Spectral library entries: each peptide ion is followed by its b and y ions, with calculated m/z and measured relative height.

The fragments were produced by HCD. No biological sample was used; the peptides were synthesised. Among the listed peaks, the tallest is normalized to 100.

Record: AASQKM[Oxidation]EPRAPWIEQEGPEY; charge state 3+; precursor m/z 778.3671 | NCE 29
143.0815 = 19.0 <b2> | 182.0812 = 61.0 <y1> | 230.1135 = 12.0 <b3> | 311.1237 = 9.0 <y2> | 358.1721 = 11.0 <b4>
408.1765 = 100.0 <y3> | 465.1980 = 49.0 <y4> | 486.2671 = 7.0 <b5> | 508.2531 = 8.0 <b9 2+> | 543.7717 = 9.0 <b10 2+>
594.2406 = 9.0 <y5> | 633.3025 = 10.0 <b6> | 685.3377 = 66.0 <b12 2+> | 722.2991 = 6.0 <y6> | 741.8798 = 70.0 <b13 2+>
762.3451 = 22.0 <b7> | 806.4011 = 74.0 <b14 2+> | 870.4303 = 46.0 <b15 2+> | 934.9516 = 47.0 <b16 2+> | 963.4623 = 76.0 <b17 2+>
1076.5100 = 19.0 <b19 2+> | 1086.5360 = 8.0 <b10> | 1369.6681 = 8.0 <b12> | 1482.7522 = 7.0 <b13>

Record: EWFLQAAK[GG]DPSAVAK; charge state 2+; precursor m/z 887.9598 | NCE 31
147.1128 = 7.0 <y1> | 218.1499 = 22.0 <y2> | 316.1292 = 54.0 <b2> | 317.2183 = 9.0 <y3> | 388.2554 = 7.0 <y4>
463.1976 = 49.0 <b3> | 465.2562 = 2.0 <y8 2+> | 475.2875 = 2.0 <y5> | 572.3402 = 100.0 <y6> | 576.2817 = 10.0 <b4>
600.3226 = 5.0 <y11 2+> | 656.8646 = 6.0 <y12 2+> | 687.3672 = 26.0 <y7> | 704.3402 = 6.0 <b5> | 730.3988 = 11.0 <y13 2+>
775.3774 = 9.0 <b6> | 846.4145 = 4.0 <b7> | 929.5051 = 30.0 <y8> | 1000.5422 = 45.0 <y9> | 1071.5793 = 72.0 <y10>
1199.6378 = 32.0 <y11> | 1203.5793 = 5.0 <b9> | 1312.7219 = 17.0 <y12> | 1459.7904 = 8.0 <y13>

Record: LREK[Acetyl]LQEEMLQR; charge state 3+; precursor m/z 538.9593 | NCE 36
175.1190 = 34.0 <y1> | 270.1924 = 5.0 <b2> | 285.1739 = 18.0 <b4 2+> | 303.1775 = 26.0 <y2> | 341.7159 = 7.0 <b5 2+>
399.2350 = 17.0 <b3> | 405.7452 = 4.0 <b6 2+> | 416.2616 = 93.0 <y3> | 470.2665 = 3.0 <b7 2+> | 547.3021 = 66.0 <y4>
569.3406 = 100.0 <b4> | 676.3447 = 58.0 <y5> | 682.4246 = 53.0 <b5> | 751.3932 = 2.0 <y11 2+> | 805.3873 = 62.0 <y6>
810.4832 = 21.0 <b6> | 933.4459 = 14.0 <y7> | 939.5258 = 10.0 <b7> | 1068.5684 = 9.0 <b8>

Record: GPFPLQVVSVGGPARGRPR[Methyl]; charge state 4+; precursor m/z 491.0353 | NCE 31
155.0815 = 64.0 <b2> | 302.1499 = 12.0 <b3> | 346.2090 = 3.0 <y10 3+> | 375.2196 = 7.0 <y11 3+> | 399.2027 = 2.0 <b4>
408.2424 = 4.0 <y12 3+> | 412.2541 = 1.0 <y7 2+> | 440.7648 = 7.0 <y8 2+> | 441.2652 = 5.0 <y13 3+> | 469.2756 = 43.0 <y9 2+>
483.9514 = 4.0 <y14 3+> | 512.2867 = 4.0 <b5> | 518.8098 = 21.0 <y10 2+> | 521.6461 = 6.0 <y15 3+> | 553.9970 = 55.0 <y16 3+>
562.3258 = 100.0 <y11 2+> | 603.0198 = 29.0 <y17 3+> | 611.8600 = 80.0 <y12 2+> | 640.3453 = 10.0 <b6> | 661.3942 = 66.0 <y13 2+>
725.4235 = 85.0 <y14 2+> | 739.4138 = 5.0 <b7> | 781.9655 = 28.0 <y15 2+> | 830.4919 = 1.0 <y16 2+>

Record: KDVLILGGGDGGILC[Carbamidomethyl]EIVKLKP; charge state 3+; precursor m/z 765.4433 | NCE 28
116.0706 = 100.0 <y1> | 244.1292 = 38.1 <b2> | 244.1656 = 41.3 <y2> | 343.1976 = 22.2 <b3> | 357.2496 = 11.1 <y3>
456.2816 = 34.9 <b4> | 485.3446 = 20.6 <y4> | 493.7888 = 20.6 <y8 2+> | 513.2849 = 15.9 <b11 2+> | 541.7957 = 9.5 <b12 2+>
550.3308 = 28.6 <y9 2+> | 569.3657 = 76.2 <b5> | 584.4130 = 20.6 <y5> | 598.3377 = 19.1 <b13 2+> | 682.4498 = 54.0 <b6>
799.4163 = 19.1 <b16 2+> | 806.9400 = 61.9 <y16 2+> | 826.5397 = 14.3 <y7> | 855.9584 = 12.7 <b17 2+> | 863.4820 = 61.9 <y17 2+>
905.4926 = 12.7 <b18 2+> | 920.0240 = 44.5 <y18 2+> | 968.5411 = 12.7 <b10> | 969.5400 = 22.2 <b19 2+> | 976.5661 = 19.1 <y19 2+>
986.5703 = 38.1 <y8> | 1026.0822 = 95.3 <b20 2+> | 1082.5841 = 60.3 <b12> | 1083.6138 = 42.9 <y21 2+> | 1090.1296 = 71.4 <b21 2+>
1099.6544 = 25.4 <y9> | 1195.6681 = 58.8 <b13> | 1308.7522 = 17.5 <b14>

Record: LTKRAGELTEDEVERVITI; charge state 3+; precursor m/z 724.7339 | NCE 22
132.1019 = 11.9 <y1> | 215.1390 = 7.5 <b2> | 233.1496 = 64.2 <y2> | 346.2336 = 4.5 <y3> | 435.2638 = 3.0 <b8 2+>
485.7876 = 7.5 <b9 2+> | 550.3090 = 14.9 <b10 2+> | 601.4032 = 4.5 <y5> | 607.8224 = 14.9 <b11 2+> | 672.3437 = 16.4 <b12 2+>
721.8779 = 13.4 <b13 2+> | 730.4457 = 13.4 <y6> | 786.3992 = 4.5 <b14 2+> | 829.5142 = 9.0 <y7> | 864.4498 = 6.0 <b15 2+>
869.5203 = 1.5 <b8> | 913.9839 = 31.3 <b16 2+> | 958.5568 = 4.5 <y8> | 970.5260 = 100.0 <b17 2+> | 979.5313 = 3.0 <y17 2+>
1021.0499 = 22.4 <b18 2+> | 1030.0552 = 3.0 <y18 2+> | 1073.5837 = 7.5 <y9> | 1099.6106 = 1.5 <b10> | 1202.6263 = 3.0 <y10>

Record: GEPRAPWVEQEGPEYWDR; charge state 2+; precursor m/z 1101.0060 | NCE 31
175.1190 = 20.0 <y1> | 440.2252 = 4.0 <b4> | 476.2252 = 2.0 <y3> | 511.2623 = 3.0 <b5> | 639.2885 = 7.0 <y4>
640.3069 = 1.0 <b11 2+> | 794.3944 = 1.0 <b7> | 845.8784 = 2.0 <y13 2+> | 922.4053 = 11.0 <y7> | 1007.9739 = 100.0 <y16 2+>
1022.5054 = 5.0 <b9> | 1150.5640 = 2.0 <b10> | 1179.5065 = 4.0 <y9> | 1279.6066 = 6.0 <b11> | 1308.5491 = 3.0 <y10>
1336.6281 = 1.0 <b12> | 1407.6176 = 1.0 <y11> | 1562.7234 = 2.0 <b14> | 1690.7496 = 3.0 <y13> | 1761.7867 = 1.0 <y14>

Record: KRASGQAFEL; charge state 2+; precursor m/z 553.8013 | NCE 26
132.1019 = 4.8 <y1> | 261.1445 = 11.3 <y2> | 350.1985 = 8.1 <b7 2+> | 408.2129 = 4.8 <y3> | 423.7327 = 33.9 <b8 2+>
479.2500 = 9.7 <y4> | 488.2540 = 100.0 <b9 2+> | 628.3525 = 11.3 <b6> | 699.3896 = 27.4 <b7> | 846.4581 = 43.6 <b8>
975.5007 = 11.3 <b9> | 978.5003 = 3.2 <y9>

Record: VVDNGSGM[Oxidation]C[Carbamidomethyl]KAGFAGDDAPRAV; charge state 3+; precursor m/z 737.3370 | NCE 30
199.1441 = 40.0 <b2> | 314.1711 = 14.0 <b3> | 428.2140 = 4.0 <b4> | 442.2773 = 19.0 <y4> | 485.2354 = 3.0 <b5>
513.3143 = 41.0 <y5> | 628.3413 = 23.0 <y6> | 637.8280 = 4.0 <y13 2+> | 717.8433 = 10.0 <y14 2+> | 743.3682 = 13.0 <y7>
791.8348 = 4.0 <b16 2+> | 800.3897 = 50.0 <y8> | 819.8718 = 15.0 <y16 2+> | 863.3878 = 16.0 <y17 2+> | 871.4268 = 33.0 <y9>
891.8985 = 34.0 <y18 2+> | 948.9200 = 27.0 <y19 2+> | 1006.4335 = 100.0 <y20 2+> | 1018.4952 = 7.0 <y10> | 1055.9677 = 10.0 <y21 2+>
1075.5167 = 22.0 <y11> | 1146.5538 = 13.0 <y12>

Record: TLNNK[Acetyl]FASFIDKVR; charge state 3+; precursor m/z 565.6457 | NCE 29
175.1190 = 4.0 <y1> | 215.1390 = 17.0 <b2> | 274.1874 = 2.0 <y2> | 315.7003 = 2.0 <y5 2+> | 389.2345 = 3.0 <y6 2+>
402.2823 = 6.0 <y3> | 432.7505 = 5.0 <y7 2+> | 468.2691 = 7.0 <y8 2+> | 517.3093 = 11.0 <y4> | 541.8033 = 13.0 <y9 2+>
613.3304 = 4.0 <b5> | 626.8561 = 14.0 <y10 2+> | 630.3933 = 9.0 <y5> | 683.8775 = 21.0 <y11 2+> | 740.8990 = 100.0 <y12 2+>
777.4617 = 7.0 <y6> | 797.4410 = 7.0 <y13 2+> | 864.4938 = 16.0 <y7> | 935.5309 = 16.0 <y8> | 1082.5994 = 16.0 <y9>
1252.7048 = 2.0 <y10>